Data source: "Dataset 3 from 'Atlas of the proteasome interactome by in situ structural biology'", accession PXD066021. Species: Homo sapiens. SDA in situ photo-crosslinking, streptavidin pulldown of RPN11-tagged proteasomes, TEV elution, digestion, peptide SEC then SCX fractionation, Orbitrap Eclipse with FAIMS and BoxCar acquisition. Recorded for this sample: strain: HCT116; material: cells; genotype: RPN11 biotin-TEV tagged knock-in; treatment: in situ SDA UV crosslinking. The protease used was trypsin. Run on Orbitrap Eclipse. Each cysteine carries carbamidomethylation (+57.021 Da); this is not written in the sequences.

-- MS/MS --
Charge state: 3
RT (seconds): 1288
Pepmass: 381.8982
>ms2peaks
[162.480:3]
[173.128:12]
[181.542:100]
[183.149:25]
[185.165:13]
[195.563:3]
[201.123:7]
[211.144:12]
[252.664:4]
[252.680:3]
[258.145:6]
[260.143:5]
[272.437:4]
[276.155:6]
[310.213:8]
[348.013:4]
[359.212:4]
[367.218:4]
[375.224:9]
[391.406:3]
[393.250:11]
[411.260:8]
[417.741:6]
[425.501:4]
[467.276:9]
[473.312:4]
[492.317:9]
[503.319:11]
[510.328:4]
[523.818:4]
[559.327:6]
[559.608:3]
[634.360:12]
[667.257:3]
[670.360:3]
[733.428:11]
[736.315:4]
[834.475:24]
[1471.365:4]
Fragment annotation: y2+ = 276.155, y3+ = 375.224, y4+ = 503.319, y5+ = 634.360, y6+ = 733.428, y6++ = 367.218, y7+ = 834.475, y7++ = 417.741, y8++ = 467.276, y9++ = 523.818, b2+ = 211.144, b3+ = 310.213, b4+ = 411.260, b5+ = 510.328, y2-H2O+ = 258.145, b4-H2O+ = 393.250, b5-H2O+ = 492.317, a2+ = 183.149, VT-CO internal = 173.128, VT internal = 201.123, MK internal = 260.143, VMK internal = 359.212
Proposed peptide: PLVTVMKVEK (99%)
Mods: none
Elemental formula: C52H94N12O14S
Precursor error: -0.5 ppm
Bonds covered: 8 of 9
Residues the ladder does not order: E9-K10